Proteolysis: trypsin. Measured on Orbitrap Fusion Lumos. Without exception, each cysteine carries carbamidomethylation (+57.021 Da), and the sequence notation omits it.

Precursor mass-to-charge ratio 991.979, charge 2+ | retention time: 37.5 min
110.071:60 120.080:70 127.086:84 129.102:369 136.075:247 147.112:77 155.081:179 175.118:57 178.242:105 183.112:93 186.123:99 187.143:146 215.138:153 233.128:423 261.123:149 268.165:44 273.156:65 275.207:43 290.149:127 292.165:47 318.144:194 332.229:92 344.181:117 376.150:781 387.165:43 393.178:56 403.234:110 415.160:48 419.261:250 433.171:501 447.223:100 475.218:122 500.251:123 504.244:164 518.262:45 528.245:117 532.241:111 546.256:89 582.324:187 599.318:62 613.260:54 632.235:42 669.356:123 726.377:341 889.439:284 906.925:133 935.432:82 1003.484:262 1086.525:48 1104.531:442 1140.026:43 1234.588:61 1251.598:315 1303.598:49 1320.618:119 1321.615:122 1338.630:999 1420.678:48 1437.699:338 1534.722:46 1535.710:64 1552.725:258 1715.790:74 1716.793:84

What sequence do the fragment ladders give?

A precursor at m/z 991.979 with charge 2+ means a neutral mass of 1981.943 Da.

y ions in order from the C-terminus, measured from water plus a proton (19.018):
y1 147.112: +128.094 = K
y2 275.207: +128.095 = K
y3 332.229: +57.022 = G
y4 419.261: +87.032 = S
y5 582.324: +163.063 = Y
y6 669.356: +87.032 = S
y7 726.377: +57.021 = G
y8 889.439: +163.062 = Y
y9 1003.484: +114.045 = N
y10 1104.531: +101.047 = T
y11 1251.598: +147.067 = F
y12 1338.630: +87.032 = S
y13 1437.699: +99.069 = V
y14 1552.725: +115.026 = D
y15 1715.790: +163.065 = Y
Spacing between the final y ion and MH+: 267.16 = a gap, not read here

Starting from a proton (1.007), the b series reads from the N-terminus:
b(n) 268.165: +267.158 = a gap, not read here
b(n) 546.256: +278.091 = a mass that would fit D + Y, or F + M, or M + M(+15.99)

What the steps support is [267.158 Da]YDVSFTNYGSYSGKK; they leave the rest open.

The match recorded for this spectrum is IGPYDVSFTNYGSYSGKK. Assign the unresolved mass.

267.158: IGP, 267.158 by calculation
The peptide's calculated mass is 1981.942 Da.

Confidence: 0.99
Explained peaks:
m/z 120.080: F immonium
m/z 127.086: int. GP-CO
m/z 129.102: y1-H2O
m/z 136.075: Y immonium
m/z 147.112: y1
m/z 155.081: int. GP
m/z 186.123: int. GK
m/z 233.128: int. PY-CO
m/z 261.123: int. PY
m/z 268.165: b3
m/z 273.156: int. SGK
m/z 275.207: y2
m/z 318.144: int. GPY
m/z 332.229: y3
m/z 376.150: int. PYD
m/z 419.261: y4
m/z 433.171: int. GPYD
m/z 475.218: int. PYDV
m/z 518.262: a5
m/z 528.245: b5-H2O
m/z 546.256: b5
m/z 582.324: y5
m/z 669.356: y6
m/z 726.377: y7
m/z 889.439: y8
m/z 906.925: y16++
m/z 935.432: y17++
m/z 1003.484: y9
m/z 1086.525: y10-H2O
m/z 1104.531: y10
m/z 1251.598: y11
m/z 1320.618: y12-H2O
m/z 1321.615: y12-NH3
m/z 1338.630: y12
m/z 1420.678: y13-NH3
m/z 1437.699: y13
m/z 1534.722: y14-H2O
m/z 1535.710: y14-NH3
m/z 1552.725: y14
m/z 1715.790: y15
m/z 1716.793: y15 isotope